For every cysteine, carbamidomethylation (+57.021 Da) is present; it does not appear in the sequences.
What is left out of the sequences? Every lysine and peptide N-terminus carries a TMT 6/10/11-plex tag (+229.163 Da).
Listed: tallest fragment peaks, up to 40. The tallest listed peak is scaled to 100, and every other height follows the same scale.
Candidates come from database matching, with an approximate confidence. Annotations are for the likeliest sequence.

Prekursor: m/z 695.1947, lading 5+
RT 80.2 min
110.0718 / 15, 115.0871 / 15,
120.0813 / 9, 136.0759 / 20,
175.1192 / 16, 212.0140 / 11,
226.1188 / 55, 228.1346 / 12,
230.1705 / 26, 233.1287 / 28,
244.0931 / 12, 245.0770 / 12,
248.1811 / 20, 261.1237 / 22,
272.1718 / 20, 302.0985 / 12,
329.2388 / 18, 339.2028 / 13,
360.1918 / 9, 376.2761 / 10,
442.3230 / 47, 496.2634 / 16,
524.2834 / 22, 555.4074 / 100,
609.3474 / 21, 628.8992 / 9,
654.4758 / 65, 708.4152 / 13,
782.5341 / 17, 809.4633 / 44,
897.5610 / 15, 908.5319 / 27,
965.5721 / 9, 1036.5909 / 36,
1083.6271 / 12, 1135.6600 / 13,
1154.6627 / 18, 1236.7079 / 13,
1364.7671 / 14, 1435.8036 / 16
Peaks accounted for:
mz,ion
175.1192,y1
272.1718,y2
496.2634,y4
609.3474,y5
708.4152,y6
809.4633,y7
908.5319,y8
1036.5909,y9
1135.6600,y10
1236.7079,y11
1364.7671,y13
1435.8036,y14
329.2388,b1
442.3230,b2
555.4074,b3
654.4758,b4
782.5341,b5
897.5610,b6
1083.6271,b8
1154.6627,b9
226.1188,int(PQ)
228.1346,int(VQ)
233.1287,int(PY-CO)
244.0931,int(QD)
245.0770,int(DE)
261.1237,int(PY)
302.0985,int(DEG)
339.2028,int(PQI)
360.1918,int(PYV)
524.2834,int(PQIGQ)
110.0718,imm(H)
136.0759,imm(Y)
230.1705,intact tag
Sequence: VLLVQDEGAPQIGQPYVAGATVQVTVLSHPR [high]
Modified residues: only the fixed ones; Monoisotopic mass: 3470.9088 Da; Precursor mass error: +8.1 ppm; Intensity explained: 91%; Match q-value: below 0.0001

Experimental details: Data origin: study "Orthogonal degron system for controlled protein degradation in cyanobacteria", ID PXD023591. Derived from Synechococcus elongatus PCC 7942 = FACHB-805. The study installs and optimizes an orthogonal degron system for inducible, controlled protein degradation in the cyanobacterium Synechococcus elongatus PCC 7942. Proteome-wide effects were assessed by TMT-labelled quantitative proteomics comparing uninduced cultures with cultures induced for 2 h and 4 h, three replicates each, all multiplexed in one run. The sample: strain: PCC 7942; method: TMT labelling, nanoLC-MS/MS Q Exactive HF-X, HCD DDA; mixed conditions: uninduced, 2 h induced, 4 h induced degron system (3 replicates each). The digest was prepared with trypsin.